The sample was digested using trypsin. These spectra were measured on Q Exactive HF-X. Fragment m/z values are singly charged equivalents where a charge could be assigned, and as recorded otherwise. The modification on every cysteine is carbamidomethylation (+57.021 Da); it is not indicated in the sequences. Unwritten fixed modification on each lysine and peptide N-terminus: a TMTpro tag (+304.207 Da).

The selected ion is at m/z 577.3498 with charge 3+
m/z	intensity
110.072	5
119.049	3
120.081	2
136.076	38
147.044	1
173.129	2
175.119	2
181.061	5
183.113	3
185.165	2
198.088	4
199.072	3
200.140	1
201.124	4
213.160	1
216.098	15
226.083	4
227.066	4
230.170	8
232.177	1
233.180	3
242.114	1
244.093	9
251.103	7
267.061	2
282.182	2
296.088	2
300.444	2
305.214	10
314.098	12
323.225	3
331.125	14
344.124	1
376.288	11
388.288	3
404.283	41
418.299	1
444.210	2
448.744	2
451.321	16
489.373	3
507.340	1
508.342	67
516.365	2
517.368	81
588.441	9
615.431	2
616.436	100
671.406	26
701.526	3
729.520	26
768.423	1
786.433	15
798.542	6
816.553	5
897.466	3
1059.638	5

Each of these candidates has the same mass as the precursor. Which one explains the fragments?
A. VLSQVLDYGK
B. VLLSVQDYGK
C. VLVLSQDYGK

C; VLVLSQDYGK.

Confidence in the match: 0.99
Peak assignments: [(136.076, "immonium Y"), (173.129, "internal LS-CO"), (183.113, "internal LS-H2O"), (185.165, "internal LV-CO"), (198.088, "internal SQ-H2O"), (201.124, "internal LS"), (213.160, "internal LV"), (216.098, "internal SQ"), (244.093, "internal QD"), (305.214, "intact tag"), (331.125, "internal SQD"), (376.288, "a1"), (404.283, "b1"), (444.210, "internal LSQD"), (448.744, "y5-H2O++"), (451.321, "y1"), (489.373, "a2"), (508.342, "y2"), (517.368, "b2"), (588.441, "a3"), (616.436, "b3"), (671.406, "y3"), (701.526, "a4"), (729.520, "b4"), (768.423, "y4-H2O"), (786.433, "y4"), (798.542, "b5-H2O"), (816.553, "b5"), (897.466, "y5-NH3"), (1059.638, "b7")]